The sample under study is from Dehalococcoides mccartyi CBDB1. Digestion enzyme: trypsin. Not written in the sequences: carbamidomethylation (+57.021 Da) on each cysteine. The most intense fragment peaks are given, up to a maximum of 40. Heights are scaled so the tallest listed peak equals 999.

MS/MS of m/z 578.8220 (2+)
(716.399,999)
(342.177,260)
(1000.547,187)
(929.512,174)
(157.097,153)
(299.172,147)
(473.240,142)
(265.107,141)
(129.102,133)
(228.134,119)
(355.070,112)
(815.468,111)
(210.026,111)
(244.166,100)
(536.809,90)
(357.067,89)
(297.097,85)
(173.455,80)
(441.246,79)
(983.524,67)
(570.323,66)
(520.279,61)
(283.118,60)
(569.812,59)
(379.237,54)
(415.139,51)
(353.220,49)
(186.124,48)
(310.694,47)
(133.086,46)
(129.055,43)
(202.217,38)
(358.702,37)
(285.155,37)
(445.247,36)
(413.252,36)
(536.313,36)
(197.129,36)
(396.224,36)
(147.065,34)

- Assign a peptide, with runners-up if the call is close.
  [Carbamyl]-LANVPVFEPK [fairly confident]

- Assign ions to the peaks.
  * 129.102 = a_1
* 157.097 = b_1
* 197.129 = int(VP)
* 228.134 = b_2
* 244.166 = y_2
* 285.155 = int(ANV)
* 342.177 = b_3
* 358.702 = y_6++
* 413.252 = a_4
* 441.246 = b_4
* 473.240 = int(PVFE)
* 520.279 = y_4
* 569.812 = parent-H2O++
* 716.399 = y_6
* 815.468 = y_7
* 929.512 = y_8
* 983.524 = y_9-NH3
* 1000.547 = y_9

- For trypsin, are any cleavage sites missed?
  No, none.